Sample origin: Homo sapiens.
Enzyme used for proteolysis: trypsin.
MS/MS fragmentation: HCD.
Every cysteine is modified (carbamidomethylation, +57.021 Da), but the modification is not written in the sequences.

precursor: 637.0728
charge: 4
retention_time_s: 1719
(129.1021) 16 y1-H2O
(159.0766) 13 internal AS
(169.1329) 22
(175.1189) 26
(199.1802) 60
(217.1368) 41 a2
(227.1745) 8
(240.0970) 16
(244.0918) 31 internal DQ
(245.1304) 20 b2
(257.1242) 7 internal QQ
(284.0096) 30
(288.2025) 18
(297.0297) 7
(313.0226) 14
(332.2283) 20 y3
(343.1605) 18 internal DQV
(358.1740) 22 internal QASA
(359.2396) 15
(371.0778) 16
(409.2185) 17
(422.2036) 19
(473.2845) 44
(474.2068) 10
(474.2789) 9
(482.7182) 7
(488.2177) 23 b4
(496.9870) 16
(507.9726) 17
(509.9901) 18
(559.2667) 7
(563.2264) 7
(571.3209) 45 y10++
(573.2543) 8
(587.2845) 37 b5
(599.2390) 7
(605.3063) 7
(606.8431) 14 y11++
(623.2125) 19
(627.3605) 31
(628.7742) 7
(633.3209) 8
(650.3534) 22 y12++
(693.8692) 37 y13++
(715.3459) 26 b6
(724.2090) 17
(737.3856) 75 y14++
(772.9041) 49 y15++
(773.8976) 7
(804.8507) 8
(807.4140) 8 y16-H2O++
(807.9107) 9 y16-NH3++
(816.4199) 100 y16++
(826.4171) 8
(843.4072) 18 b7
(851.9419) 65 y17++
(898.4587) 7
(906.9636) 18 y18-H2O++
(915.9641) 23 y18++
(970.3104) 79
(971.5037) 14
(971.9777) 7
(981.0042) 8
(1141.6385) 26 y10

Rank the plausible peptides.
1) IMDQVQQASASSSAPNKNQLDGKK (prob. 99%)

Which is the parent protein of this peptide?
Adenomatous polyposis coli protein (APC, P25054), residues 1746 to 1769.

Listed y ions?
y3, y10, y11, y12, y13, y14, y15, y16, y17 and y18.